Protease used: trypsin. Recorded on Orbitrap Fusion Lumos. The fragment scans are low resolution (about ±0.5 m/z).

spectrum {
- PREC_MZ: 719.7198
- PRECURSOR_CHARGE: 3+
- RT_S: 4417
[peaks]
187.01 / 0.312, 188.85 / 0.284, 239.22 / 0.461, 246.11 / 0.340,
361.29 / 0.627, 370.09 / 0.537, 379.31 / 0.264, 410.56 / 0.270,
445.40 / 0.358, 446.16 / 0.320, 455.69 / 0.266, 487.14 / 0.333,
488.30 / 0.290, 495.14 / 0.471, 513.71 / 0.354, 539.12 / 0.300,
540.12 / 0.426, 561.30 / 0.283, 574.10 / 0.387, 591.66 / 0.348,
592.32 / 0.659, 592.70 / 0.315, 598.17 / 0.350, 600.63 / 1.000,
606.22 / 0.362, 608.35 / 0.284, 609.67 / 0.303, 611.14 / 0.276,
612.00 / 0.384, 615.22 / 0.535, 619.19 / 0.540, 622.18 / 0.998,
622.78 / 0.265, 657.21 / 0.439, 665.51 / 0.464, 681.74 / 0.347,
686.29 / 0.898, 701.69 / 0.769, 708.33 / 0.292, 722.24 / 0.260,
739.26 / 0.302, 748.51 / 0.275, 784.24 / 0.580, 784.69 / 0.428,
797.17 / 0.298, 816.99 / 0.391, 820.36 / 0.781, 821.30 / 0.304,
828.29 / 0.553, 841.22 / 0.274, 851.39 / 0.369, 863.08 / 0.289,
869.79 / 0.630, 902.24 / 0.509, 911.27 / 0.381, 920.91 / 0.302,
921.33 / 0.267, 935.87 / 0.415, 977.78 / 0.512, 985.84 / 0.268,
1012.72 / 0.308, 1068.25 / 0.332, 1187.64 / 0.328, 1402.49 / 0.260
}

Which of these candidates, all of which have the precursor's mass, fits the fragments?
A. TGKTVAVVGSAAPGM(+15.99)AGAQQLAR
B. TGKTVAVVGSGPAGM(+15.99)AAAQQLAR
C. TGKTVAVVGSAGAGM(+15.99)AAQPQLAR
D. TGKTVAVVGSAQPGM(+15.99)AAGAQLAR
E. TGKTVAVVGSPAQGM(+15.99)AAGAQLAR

B fits best.

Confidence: 99%
Annotated peaks: 246.11 (y2); 615.22 (y5); 686.29 (y6); 379.31 (y7++); 828.29 (y8); 600.63 (y12++); 701.69 (y15++); 935.87 (y20++); 657.21 (b7); 591.66 (b14++); 665.51 (b15++); 487.14 (y4 or b5); 739.26 (y7-H2O or b8-NH3)